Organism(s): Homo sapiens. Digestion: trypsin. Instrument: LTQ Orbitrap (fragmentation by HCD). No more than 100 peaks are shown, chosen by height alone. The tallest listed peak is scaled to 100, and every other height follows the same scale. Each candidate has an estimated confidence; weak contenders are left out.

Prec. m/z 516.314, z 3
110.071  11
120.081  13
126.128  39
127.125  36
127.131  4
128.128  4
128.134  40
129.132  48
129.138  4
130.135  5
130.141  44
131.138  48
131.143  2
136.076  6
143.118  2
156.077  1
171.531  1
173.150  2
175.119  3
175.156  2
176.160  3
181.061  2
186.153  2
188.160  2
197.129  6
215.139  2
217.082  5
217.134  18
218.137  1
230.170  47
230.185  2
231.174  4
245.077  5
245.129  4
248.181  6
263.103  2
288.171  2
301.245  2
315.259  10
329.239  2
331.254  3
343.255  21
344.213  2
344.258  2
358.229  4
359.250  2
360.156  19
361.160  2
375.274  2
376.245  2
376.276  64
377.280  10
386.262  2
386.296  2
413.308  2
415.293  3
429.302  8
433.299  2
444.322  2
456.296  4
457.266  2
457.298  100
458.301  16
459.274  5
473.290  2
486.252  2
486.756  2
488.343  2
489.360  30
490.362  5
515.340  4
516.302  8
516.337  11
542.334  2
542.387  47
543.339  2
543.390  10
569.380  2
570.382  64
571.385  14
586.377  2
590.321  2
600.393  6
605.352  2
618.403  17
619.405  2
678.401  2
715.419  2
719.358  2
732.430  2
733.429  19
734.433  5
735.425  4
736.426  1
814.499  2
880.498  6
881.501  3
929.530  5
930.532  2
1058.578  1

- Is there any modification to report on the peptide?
  Yes, it has a TMT 6/10/11-plex tag on the N-terminus and a TMT 6/10/11-plex tag on K9.

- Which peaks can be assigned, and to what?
  376.276 y1; 489.360 y2; 618.403 y3; 733.429 y4; 880.498 y5; 343.255 b1; 457.298 b2; 570.382 b3; 814.499 b5; 929.530 b6; 1058.578 b7; 359.250 y1-NH3; 600.393 y3-H2O; 715.419 y4-H2O; 315.259 a1; 429.302 a2; 542.387 a3; 217.082 DE-CO internal; 217.134 PF-CO internal; 245.077 DE internal; 245.129 PF internal; 263.103 FD internal; 360.156 PFD internal; 120.081 immonium F; 230.170 tag ion; 126.128 tag reporter; 127.125 tag reporter; 127.131 tag reporter; 128.128 tag reporter; 128.134 tag reporter; 129.132 tag reporter; 129.138 tag reporter; 130.135 tag reporter; 130.141 tag reporter; 131.138 tag reporter; 131.143 tag reporter; 218.137 PF-CO internal isotope; 231.174 tag ion isotope; 344.258 b1 isotope; 361.160 PFD internal isotope; 377.280 y1 isotope; 458.301 b2 isotope; 490.362 y2 isotope; 543.390 a3 isotope; 571.385 b3 isotope; 619.405 y3 isotope; 734.433 y4 isotope; 881.501 y5 isotope; 930.532 b6 isotope

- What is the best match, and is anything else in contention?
  (tmt)-INIPFDELK(tmt) (prob. 99%)